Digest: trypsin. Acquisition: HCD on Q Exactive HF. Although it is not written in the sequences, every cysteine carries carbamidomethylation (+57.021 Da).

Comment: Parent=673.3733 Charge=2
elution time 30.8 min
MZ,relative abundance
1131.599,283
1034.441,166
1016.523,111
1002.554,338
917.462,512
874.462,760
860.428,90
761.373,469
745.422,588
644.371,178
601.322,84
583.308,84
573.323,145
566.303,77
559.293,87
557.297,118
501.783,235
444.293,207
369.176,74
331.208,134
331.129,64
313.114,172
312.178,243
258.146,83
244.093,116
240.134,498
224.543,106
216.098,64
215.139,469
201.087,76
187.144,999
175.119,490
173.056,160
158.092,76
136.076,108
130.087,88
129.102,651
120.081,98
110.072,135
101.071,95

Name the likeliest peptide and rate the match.
TLEKETAELGVR (confidence 99%)

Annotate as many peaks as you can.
{"175.119": "y1", "331.208": "y3", "444.293": "y4", "644.371": "y6", "745.422": "y7", "874.462": "y8", "1002.554": "y9", "501.783": "y9^2", "1131.599": "y10", "566.303": "y10^2", "215.139": "b2", "601.322": "b5", "158.092": "y1-NH3", "557.297": "y10-H2O^2", "583.308": "b5-H2O", "187.144": "a2", "573.323": "a5", "201.087": "int AE", "240.134": "int EK-H2O", "258.146": "int EK"}
Further peaks fit a co-eluting peptide: DGASVGVGMGQVNR, 2+, precursor 673.83. Ions: b2 173.056, b3 244.093, y7 761.373, y9 917.462, y10 1016.523